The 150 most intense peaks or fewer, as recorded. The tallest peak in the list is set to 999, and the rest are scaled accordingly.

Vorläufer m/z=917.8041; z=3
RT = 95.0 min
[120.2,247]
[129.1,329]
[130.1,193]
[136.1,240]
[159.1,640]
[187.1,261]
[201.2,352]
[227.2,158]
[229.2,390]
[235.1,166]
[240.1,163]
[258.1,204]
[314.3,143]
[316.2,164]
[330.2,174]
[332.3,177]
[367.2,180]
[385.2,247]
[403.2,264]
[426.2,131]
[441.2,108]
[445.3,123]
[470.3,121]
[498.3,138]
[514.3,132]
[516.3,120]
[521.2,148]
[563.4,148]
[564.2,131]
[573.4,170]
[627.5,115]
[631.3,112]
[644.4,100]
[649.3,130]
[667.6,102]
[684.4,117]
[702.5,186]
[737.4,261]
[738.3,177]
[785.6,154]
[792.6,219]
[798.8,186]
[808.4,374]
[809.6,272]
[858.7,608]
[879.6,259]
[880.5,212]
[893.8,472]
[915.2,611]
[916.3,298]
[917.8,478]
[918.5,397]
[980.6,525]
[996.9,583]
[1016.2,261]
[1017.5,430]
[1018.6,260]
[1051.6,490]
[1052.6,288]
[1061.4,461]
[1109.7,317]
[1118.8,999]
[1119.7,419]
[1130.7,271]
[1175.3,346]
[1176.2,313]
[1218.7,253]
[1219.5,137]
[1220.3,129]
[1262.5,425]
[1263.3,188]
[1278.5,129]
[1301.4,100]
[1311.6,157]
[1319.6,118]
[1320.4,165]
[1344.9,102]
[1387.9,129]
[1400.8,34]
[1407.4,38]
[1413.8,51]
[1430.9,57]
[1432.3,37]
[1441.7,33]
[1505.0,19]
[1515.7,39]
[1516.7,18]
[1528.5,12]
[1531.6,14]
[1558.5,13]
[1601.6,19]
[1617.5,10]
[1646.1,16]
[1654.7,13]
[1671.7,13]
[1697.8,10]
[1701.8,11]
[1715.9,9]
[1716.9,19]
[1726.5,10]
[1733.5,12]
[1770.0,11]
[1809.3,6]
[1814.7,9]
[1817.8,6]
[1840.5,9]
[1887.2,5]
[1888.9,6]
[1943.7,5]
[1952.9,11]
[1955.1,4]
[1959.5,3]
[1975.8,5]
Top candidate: LDSSLDEYLSLQEQLTDVEKLQGK - firm, 99%
Monoisotopic mass: 2750.3862 Da
Precursor mass error: +1.6 ppm
Explained intensity: 46%
Bond coverage: 17 of 23
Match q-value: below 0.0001
Measured neutral mass: 2750.390 Da
Residues whose order the peaks leave open: S10-L11, E13-Q14, T16-V18, Q22-K24
Assigned peaks: 129.1 -> y1-H2O; 136.1 -> imm. Y; 187.1 -> y2-NH3; 201.2 -> a2; 229.2 -> b2; 314.3 -> y3-H2O; 316.2 -> b3; 332.3 -> y3; 385.2 -> b4-H2O; 403.2 -> b4; 445.3 -> y4; 498.3 -> b5-H2O; 516.3 -> b5; 573.4 -> y5; 631.3 -> b6; 684.4 -> y6-H2O; 702.5 -> y6; 858.7 -> y15^2; 915.2 -> y16^2; 996.9 -> y17^2; 1017.5 -> y9; 1018.6 -> y9 13C; 1061.4 -> y18^2; 1109.7 -> y19-H2O^2; 1118.8 -> y19^2; 1130.7 -> y10; 1175.3 -> y20^2; 1218.7 -> y21^2; 1262.5 -> y22^2; 1319.6 -> y23^2; 1387.9 -> y12; 1515.7 -> y13; 1516.7 -> y13 13C; 1715.9 -> y15

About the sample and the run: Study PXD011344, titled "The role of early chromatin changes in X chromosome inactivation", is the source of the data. Organism(s): Mus musculus. Sample details: strain: TX1072 female embryonic stem cell line or derived clone; material: embryonic stem cell nuclear extract; extract: anti-FLAG immunoprecipitation, on-bead digest. The proteins underwent trypsin digestion. The mass spectrometer used was Orbitrap Fusion, with HCD as the fragmentation method. Fragment m/z values are accurate only to about 0.5.